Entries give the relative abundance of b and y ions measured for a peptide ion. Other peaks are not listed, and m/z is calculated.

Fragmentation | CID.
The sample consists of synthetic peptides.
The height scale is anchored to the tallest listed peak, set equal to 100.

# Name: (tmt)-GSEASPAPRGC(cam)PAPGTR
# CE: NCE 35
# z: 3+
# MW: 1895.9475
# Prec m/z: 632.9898
       m/z       Int.        Ion
   215.624          1      y4^2+
   251.143          1      y5^2+
   276.167          2         y2
   287.192          3         b1
   299.669          1      y6^2+
   374.224          9         b2
   430.241         21         y4
   486.246          4      y9^2+
   501.278          3         y5
   503.266         53         b3
   534.772         20     y10^2+
   541.793         28      b9^2+
   570.304         11     b10^2+
   574.303         25         b4
   598.331         47         y6
   618.817         72     y12^2+
   650.319         26     b11^2+
   661.335         42         b5
   662.333         19     y13^2+
   697.852         74     y14^2+
   698.846         86     b12^2+
   734.364        100     b13^2+
   758.388         10         b6
   762.373         10     y15^2+
   782.891          2     b14^2+
   805.889         18     y16^2+
   811.401         27     b15^2+
   815.383         32         y8
   829.425         43         b7
   861.925         66     b16^2+
  1068.537          2        y10

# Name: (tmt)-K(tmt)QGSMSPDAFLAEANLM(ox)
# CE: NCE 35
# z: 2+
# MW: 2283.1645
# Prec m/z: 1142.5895
       m/z       Int.        Ion
   393.180          1         y3
   464.217          3         y4
   587.428          8         b1
   593.260          2         y5
   645.350         34      b8^2+
   664.297          3         y6
   680.868         19      b9^2+
   715.487          6         b2
   754.403         33     b10^2+
   772.508          3         b3
   777.381          2         y7
   810.945         53     b11^2+
   846.463         38     b12^2+
   859.540          6         b4
   910.984         75     b13^2+
   924.450          2         y8
   946.503         45     b14^2+
   990.581         17         b5
   995.487         14         y9
  1003.524        100     b15^2+
  1060.067         92     b16^2+
  1077.613         32         b6
  1110.514         65        y10
  1207.566          6        y11
  1289.692         58         b8
  1294.598          2        y12
  1360.729         16         b9
  1507.798         22        b10
  1620.882         24        b11
  1691.919         16        b12
  1820.962         14        b13
  1891.999          7        b14

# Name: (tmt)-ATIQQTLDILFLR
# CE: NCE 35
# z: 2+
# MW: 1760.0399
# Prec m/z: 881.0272
       m/z       Int.        Ion
   288.203          1         y2
   301.207         10         b1
   402.255         15         b2
   435.271          5         y3
   515.339         16         b3
   548.355          8         y4
   643.398         25         b4
   661.440         96         y5
   771.456         17         b5
   776.466         10         y6
   889.551          5         y7
   985.588         10         b7
   990.598         17         y8
  1100.615        100         b8
  1118.657         15         y9
  1213.699         15         b9
  1246.715         26        y10
  1326.783         15        b10
  1359.799         16        y11
  1460.847         26        y12
  1473.851          8        b11
  1586.936          8        b12

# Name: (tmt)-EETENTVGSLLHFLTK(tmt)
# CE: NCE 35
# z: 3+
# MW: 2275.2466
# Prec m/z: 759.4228
       m/z       Int.        Ion
   359.213          2         b1
   376.276         14         y1
   437.771         25      y5^2+
   477.323         43         y2
   488.255          6         b2
   494.313          7      y6^2+
   550.855          1      y7^2+
   589.303          8         b3
   590.407         77         y3
   594.371          3      y8^2+
   622.882          7      y9^2+
   718.346          8         b4
   722.940          2     y11^2+
   737.476        100         y4
   770.396         45     b12^2+
   779.961          1     y12^2+
   832.389          6         b5
   843.930         57     b13^2+
   844.483          4     y13^2+
   874.535         60         y5
   895.006          4     y14^2+
   900.472         44     b14^2+
   933.436         19         b6
   950.996          6     b15^2+
   959.528          5     y15^2+
   987.619         17         y6
  1032.505         11         b7
  1089.526          5         b8
  1100.703          2         y7
  1176.558          9         b9
  1244.756          5         y9
  1289.642          9        b10
  1402.726         31        b11

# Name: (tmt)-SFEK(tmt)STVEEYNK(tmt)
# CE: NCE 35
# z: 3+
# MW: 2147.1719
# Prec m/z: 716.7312
       m/z       Int.        Ion
   317.202          6         b1
   376.276         13         y1
   464.271          4         b2
   475.789         15      b4^2+
   490.319         28         y2
   505.771          7      y6^2+
   519.305         13      b5^2+
   556.295         15      y7^2+
   569.829         54      b6^2+
   593.313         20         b3
   619.363         74      b7^2+
   653.382         50         y3
   683.885        100      b8^2+
   748.406         52      b9^2+
   778.440         17      y9^2+
   782.425         35         y4
   829.938         35     b10^2+
   842.962          4     y10^2+
   886.959         35     b11^2+
   911.467         37         y5
   916.496          7     y11^2+
   950.571          4         b4
  1010.536         19         y6
  1111.583          6         y7
  1198.615          6         y8

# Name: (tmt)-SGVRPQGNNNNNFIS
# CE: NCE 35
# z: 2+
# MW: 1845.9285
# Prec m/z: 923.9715
       m/z       Int.        Ion
   317.202          1         b1
   374.224          1         b2
   473.292          3         b3
   570.310          2      b9^2+
   627.331          4     b10^2+
   629.393          6         b4
   684.352         10     b11^2+
   741.374         59     b12^2+
   814.908        100     b13^2+
   854.505          5         b6
   871.450         76     b14^2+
  1025.569          2         b8
  1139.612          2         b9
  1218.550          4        y11
  1253.655          2        b10
  1367.698          1        b11
  1374.651          2        y12
  1530.741          2        y14

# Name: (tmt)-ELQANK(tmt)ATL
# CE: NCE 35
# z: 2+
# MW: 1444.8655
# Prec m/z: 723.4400
       m/z       Int.        Ion
   331.226         16      y4^2+
   359.213         42         b1
   472.297         32         b2
   487.795          1      y7^2+
   544.337         10      y8^2+
   571.850         75      b6^2+
   600.355         47         b3
   607.369        100      b7^2+
   657.893         82      b8^2+
   661.445         17         y4
   671.393         25         b4
   775.488         27         y5
   785.435         17         b5
   846.525         43         y6
   974.583         40         y7
  1087.667         45         y8
  1142.693          1         b6

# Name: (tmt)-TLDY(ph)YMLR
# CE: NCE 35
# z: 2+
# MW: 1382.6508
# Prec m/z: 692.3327
       m/z       Int.        Ion
   288.203          9         y2
   331.218         11         b1
   419.243          3         y3
   444.302          9         b2
   527.227          1      y7^2+
   559.329         98         b3
   582.307          4         y4
   802.359         12         b4
   825.336        100         y5
   940.363         17         y6
   965.422         23         b5
  1053.448         22         y7
  1096.462         37         b6
  1209.546         30         b7